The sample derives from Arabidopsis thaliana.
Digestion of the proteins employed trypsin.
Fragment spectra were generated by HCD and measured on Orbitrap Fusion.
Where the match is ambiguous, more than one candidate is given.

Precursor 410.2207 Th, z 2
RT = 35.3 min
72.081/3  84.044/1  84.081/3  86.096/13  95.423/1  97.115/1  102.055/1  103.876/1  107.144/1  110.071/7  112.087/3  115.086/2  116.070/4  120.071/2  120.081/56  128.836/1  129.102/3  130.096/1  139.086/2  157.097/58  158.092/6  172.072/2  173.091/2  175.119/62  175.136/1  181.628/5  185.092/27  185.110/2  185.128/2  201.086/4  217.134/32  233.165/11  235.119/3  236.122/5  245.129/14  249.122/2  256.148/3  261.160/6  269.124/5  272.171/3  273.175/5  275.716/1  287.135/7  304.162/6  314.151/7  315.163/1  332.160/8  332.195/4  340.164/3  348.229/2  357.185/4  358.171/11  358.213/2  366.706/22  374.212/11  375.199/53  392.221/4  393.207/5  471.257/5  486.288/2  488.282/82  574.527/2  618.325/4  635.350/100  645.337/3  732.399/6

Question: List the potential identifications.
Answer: SPFLAER 99%

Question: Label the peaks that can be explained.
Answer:
* 84.044 = immonium E-H2O
* 86.096 = immonium L/I
* 102.055 = immonium E
* 112.087 = immonium R-NH3
* 120.081 = immonium F
* 157.097 = a2
* 158.092 = y1-NH3
* 173.091 = int AE-CO
* 175.119 = y1
* 185.092 = b2
* 185.128 = int LA
* 201.086 = int AE
* 217.134 = int PF-CO
* 233.165 = int FL-CO
* 245.129 = int PF
* 261.160 = int FL
* 287.135 = y2-NH3
* 304.162 = y2
* 314.151 = b3-H2O
* 332.160 = b3
* 332.195 = int FLA
* 357.185 = y3-H2O
* 358.171 = y3-NH3
* 358.213 = int PFL
* 366.706 = y6²⁺
* 375.199 = y3
* 471.257 = y4-NH3
* 488.282 = y4
* 618.325 = y5-NH3
* 635.350 = y5
* 732.399 = y6

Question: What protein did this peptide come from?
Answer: Thioredoxin domain-containing protein 9 homolog (At2g18990, O64628), residues 125 to 131 (not unique: other genes encoding it, 6).

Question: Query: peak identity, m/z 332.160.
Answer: m/z 332.160 corresponds to b3, i.e. the first 3 residues (SPF), charge 1+.

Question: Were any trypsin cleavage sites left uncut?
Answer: No, none.